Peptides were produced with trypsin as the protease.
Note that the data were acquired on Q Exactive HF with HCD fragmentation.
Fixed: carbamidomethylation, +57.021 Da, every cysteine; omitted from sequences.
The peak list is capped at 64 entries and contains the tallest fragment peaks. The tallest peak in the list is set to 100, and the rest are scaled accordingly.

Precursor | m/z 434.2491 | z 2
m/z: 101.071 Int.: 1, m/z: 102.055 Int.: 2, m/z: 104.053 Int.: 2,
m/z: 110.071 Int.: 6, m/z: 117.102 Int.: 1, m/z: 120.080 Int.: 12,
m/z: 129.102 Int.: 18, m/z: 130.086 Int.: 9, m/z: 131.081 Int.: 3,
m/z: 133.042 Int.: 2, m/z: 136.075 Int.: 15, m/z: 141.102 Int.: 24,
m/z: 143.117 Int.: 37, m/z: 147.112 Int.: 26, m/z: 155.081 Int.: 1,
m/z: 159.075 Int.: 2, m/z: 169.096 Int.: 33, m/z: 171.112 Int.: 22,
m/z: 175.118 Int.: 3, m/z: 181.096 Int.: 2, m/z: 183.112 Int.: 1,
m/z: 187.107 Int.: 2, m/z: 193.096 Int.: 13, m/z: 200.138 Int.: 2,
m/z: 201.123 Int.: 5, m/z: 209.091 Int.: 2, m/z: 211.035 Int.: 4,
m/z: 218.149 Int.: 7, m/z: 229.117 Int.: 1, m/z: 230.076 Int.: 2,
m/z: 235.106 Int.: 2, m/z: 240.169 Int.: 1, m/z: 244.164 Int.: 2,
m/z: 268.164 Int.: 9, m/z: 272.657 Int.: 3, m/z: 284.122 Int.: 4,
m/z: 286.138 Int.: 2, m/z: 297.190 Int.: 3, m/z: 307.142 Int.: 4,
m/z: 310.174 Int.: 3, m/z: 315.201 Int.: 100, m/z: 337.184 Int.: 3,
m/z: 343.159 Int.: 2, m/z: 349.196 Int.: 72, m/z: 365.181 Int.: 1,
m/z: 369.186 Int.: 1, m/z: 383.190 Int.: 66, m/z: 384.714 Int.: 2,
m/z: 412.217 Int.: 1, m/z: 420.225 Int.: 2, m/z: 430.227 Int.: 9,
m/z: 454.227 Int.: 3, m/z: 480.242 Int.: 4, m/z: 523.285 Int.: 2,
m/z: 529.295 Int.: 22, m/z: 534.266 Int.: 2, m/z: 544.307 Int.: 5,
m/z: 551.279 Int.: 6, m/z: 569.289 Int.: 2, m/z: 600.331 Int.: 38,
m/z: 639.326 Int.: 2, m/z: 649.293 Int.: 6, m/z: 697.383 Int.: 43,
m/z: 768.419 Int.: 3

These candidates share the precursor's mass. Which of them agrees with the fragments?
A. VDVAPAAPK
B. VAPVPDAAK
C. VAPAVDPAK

Answer: C
Series b and y, matched ions: 5 for A, 9 for B and 12 for C.

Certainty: secure
Ion assignments: 129.102 [y1-H2O], 130.086 [y1-NH3], 141.102 [internal AP-CO], 143.117 [a2], 147.112 [y1], 169.096 [internal AP], 171.112 [b2], 200.138 [y2-H2O], 201.123 [y2-NH3], 218.149 [y2], 240.169 [a3], 268.164 [b3], 284.122 [internal DPA], 286.138 [internal AVD], 297.190 [y3-H2O], 315.201 [y3], 349.196 [y7^2], 383.190 [internal PAVD], 384.714 [y8^2], 412.217 [y4-H2O], 430.227 [y4], 480.242 [internal PAVDP], 529.295 [y5], 551.279 [internal PAVDPA], 600.331 [y6], 697.383 [y7], 768.419 [y8]